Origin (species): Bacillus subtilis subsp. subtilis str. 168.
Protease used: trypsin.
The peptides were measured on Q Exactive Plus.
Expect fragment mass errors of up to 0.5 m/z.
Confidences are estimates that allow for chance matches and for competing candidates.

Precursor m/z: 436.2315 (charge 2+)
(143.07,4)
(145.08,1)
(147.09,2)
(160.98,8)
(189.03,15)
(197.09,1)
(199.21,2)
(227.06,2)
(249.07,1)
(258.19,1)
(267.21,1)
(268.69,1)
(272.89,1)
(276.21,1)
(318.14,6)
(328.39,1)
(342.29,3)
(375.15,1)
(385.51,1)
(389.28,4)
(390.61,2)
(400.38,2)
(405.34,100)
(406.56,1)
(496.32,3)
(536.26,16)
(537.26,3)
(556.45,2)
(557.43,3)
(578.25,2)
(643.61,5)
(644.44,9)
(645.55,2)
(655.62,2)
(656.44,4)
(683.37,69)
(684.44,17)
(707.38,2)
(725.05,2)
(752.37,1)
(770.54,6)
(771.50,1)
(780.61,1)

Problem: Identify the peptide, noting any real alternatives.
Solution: TSFFLEK
Confidence in the match: high, 99%
Runners-up: none

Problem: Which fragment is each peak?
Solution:
a2 160.98
b2 189.03
b3-18 318.14
y5(2+) 342.29
y3 389.28
y4 536.26
y4 iso1 537.26
y5 683.37
y5 iso1 684.44

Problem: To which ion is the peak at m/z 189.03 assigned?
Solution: m/z 189.03: b2, the first 2 residues (TS), charge 1+.

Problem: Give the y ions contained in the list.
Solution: y3, y4 and y5.

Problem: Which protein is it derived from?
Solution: SPbeta prophage-derived sublancin-168-processing and transport ATP-binding protein SunT (sunT, P68579), residues 363 to 369.

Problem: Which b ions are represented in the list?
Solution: b2.